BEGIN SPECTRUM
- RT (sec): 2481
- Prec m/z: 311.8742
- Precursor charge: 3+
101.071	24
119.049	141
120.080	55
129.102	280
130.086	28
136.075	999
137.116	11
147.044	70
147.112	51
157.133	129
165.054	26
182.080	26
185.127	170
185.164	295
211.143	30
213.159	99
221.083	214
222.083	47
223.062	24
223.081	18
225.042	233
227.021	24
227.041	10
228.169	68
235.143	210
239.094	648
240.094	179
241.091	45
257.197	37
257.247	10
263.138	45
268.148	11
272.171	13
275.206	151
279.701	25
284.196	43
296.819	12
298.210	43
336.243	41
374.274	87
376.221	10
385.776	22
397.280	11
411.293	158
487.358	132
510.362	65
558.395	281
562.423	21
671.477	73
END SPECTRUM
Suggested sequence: YVLALVKK (99%)
Modified residues: none; Calculated monoisotopic mass: 932.6059 Da; Backbone bonds with an ion: 7 of 7; Species: Homo sapiens; Measured neutral mass: 932.601 Da; Order not shown by the fragments: none
Peak labels: y1 at 147.11, y2 at 275.21, y3 at 374.27, y4 at 487.36, y5 at 558.40, y5^2 at 279.70, y6 at 671.48, y6^2 at 336.24, y7^2 at 385.78, b2 at 263.14, b3 at 376.22, y1-H2O at 129.10, y1-NH3 at 130.09, y2-H2O at 257.20, a2 at 235.14, int VLA at 284.20, int LAL at 298.21, int VLAL at 397.28, immonium Y at 136.08

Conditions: The sample comes from Homo sapiens. Sample conditions: extract: whole proteome; method: triplex SILAC (light/medium/heavy), basic reversed-phase fractionation, Q Exactive; silac mix: light lenalidomide 1 uM, medium lenalidomide 10 uM, heavy DMSO; fraction: 21. Protease used: trypsin. Peptide fragmentation: HCD.